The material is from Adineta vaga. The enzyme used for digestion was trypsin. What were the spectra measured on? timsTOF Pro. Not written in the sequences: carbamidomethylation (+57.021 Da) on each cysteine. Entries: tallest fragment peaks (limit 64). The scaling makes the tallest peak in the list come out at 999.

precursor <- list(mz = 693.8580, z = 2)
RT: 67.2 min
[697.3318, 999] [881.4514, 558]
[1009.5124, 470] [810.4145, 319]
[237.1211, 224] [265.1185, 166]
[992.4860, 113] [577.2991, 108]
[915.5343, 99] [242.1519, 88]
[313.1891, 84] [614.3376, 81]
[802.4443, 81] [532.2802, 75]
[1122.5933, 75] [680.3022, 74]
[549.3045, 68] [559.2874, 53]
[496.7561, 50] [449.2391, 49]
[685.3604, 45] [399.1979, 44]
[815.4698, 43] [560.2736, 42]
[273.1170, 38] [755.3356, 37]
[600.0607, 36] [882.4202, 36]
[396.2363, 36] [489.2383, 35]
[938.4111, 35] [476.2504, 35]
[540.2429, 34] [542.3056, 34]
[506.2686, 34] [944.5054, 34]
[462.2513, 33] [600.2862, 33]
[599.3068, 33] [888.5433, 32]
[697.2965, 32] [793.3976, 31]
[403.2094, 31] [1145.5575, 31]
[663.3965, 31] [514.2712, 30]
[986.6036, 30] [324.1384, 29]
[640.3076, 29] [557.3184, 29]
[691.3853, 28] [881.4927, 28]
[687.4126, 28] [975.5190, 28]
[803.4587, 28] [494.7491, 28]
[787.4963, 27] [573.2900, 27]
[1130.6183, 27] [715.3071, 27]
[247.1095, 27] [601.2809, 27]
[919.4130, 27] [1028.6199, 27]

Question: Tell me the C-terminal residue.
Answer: Arginine, i.e. R.

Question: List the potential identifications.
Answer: TYIQALPYFDR
Certainty: firm, 99%

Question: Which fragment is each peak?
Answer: y4 = 600.29, y5 = 697.33, y6 = 810.41, y7 = 881.45, y8 = 1009.51, y9 = 1122.59, b2 = 265.12, b4 = 506.27, b5 = 577.30, y2-NH3 = 273.12, y5-NH3 = 680.30, y6-NH3 = 793.40, y8-NH3 = 992.49, b2-H2O = 247.11, b4-NH3 = 489.24, b5-H2O = 559.29, b5-NH3 = 560.27, a2 = 237.12, a5 = 549.30, int. IQ = 242.15, int. IQA = 313.19, int. YIQA = 476.25

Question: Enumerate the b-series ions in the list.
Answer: b2, b4 and b5.

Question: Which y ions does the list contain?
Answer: y4, y5, y6, y7, y8 and y9.

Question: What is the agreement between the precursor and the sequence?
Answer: Computed m/z 693.8563, giving +2.5 ppm error.